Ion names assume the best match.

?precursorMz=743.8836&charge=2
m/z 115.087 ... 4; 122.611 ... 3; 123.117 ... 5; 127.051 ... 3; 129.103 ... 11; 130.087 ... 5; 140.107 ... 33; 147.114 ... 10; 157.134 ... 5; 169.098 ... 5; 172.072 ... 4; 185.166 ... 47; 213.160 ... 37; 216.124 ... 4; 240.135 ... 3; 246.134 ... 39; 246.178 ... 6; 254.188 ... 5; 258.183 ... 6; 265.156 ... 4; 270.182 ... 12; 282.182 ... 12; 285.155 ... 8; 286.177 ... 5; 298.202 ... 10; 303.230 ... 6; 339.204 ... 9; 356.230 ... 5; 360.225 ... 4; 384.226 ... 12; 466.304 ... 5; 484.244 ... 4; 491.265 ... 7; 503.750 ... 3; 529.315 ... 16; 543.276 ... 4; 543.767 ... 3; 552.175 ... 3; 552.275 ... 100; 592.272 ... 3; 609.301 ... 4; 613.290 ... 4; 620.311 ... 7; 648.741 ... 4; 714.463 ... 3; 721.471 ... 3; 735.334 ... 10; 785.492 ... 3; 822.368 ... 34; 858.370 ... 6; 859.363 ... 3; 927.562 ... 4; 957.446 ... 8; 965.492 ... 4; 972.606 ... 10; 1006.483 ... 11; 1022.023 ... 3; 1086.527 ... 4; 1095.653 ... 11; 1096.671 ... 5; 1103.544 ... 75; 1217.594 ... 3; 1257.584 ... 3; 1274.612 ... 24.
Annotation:
y1 +K 147.114
y2 +V 246.178
y3 +N 360.225
y4 +M 491.265
y5 +E 620.311
y6 +D 735.334
y7 +S 822.368
y8 +K[Propionyl] 1006.483
y8++ 503.750
y9 +P 1103.544
y9++ 552.275
y10 +N 1217.594
y10++ 609.301
y11 +G 1274.612
b2 +VL 213.160
b3 +G 270.182
b4 +N 384.226
y1-H2O 129.103
y1-NH3 130.087
y9-NH3 1086.527
y9-H2O++ 543.276
y9-NH3++ 543.767
y11-NH3 1257.584
a2 185.166
a4 356.230
int GN 172.072
int PK[Propionyl]-CO 254.188
int PK[Propionyl] 282.182
int LGN 285.155
int PK[Propionyl]SD 484.244
Putative peptide: VLGNPK[Propionyl]SDEMNVK (prob. 90%)
Modifications: propionylation on K6
Calculated monoisotopic mass: 1485.7497 Da
Precursor error: +2.0 ppm
Intensity explained: 66%
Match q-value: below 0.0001
Source protein: Myosin light polypeptide 6 (MYL6, P60660)
Taxon: Homo sapiens
Order taken from the database: V1-L2

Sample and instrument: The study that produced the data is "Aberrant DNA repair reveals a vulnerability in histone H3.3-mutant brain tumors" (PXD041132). Taxon: Homo sapiens. The study asks how pediatric glioma histone H3.3 mutations (K27M, G34R, G34V) affect histone modifications alongside aberrant DNA repair. U2OS cells expressing SNAP-tagged wild-type or mutant H3.3 were extracted, and histone bands were profiled for post-translational modifications by label-free LC-MS/MS, with solvent blanks included. Proteolytic enzyme: trypsin. Which instrument and fragmentation? Q Exactive HF and HCD.